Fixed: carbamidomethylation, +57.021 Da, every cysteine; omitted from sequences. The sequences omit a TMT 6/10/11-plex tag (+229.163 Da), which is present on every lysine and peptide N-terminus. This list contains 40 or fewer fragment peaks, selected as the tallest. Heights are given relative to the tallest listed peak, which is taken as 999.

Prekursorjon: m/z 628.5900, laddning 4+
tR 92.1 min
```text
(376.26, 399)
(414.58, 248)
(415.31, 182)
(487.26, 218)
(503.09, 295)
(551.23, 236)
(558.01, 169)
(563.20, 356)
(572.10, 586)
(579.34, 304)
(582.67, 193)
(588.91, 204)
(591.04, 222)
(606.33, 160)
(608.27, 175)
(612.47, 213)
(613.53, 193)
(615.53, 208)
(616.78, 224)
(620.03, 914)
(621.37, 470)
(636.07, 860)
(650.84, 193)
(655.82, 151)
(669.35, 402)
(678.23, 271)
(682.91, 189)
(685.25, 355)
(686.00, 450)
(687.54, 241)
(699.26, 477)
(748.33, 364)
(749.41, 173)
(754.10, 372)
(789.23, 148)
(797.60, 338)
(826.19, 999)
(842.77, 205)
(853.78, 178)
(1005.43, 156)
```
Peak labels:
376.26  y1
487.26  b3
551.23  y13+++
572.10  b9++
579.34  y8++
588.91  y14+++
606.33  a4
612.47  b10-H2O++
621.37  y3
636.07  y9++
678.23  y4 or b11++
685.25  y10++
748.33  b5
749.41  b5 M+1
754.10  y11++
797.60  y12++
826.19  y13++
853.78  b14++
1005.43  b8
Potential peptides:
1. GSIFNLGSHVLSLEQGNMK + a sodium ion in place of a proton (+21.982 Da) (site open): 0.90
Protein's organism: Mus musculus | Precursor neutral mass: 2510.331 Da

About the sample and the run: organism=Mus musculus. Proteins were proteolysed with trypsin. The peptide ions were fragmented by CID; the mass spectrometer was Orbitrap Fusion Lumos. Fragments were measured at unit resolution, so match them within 0.5 m/z.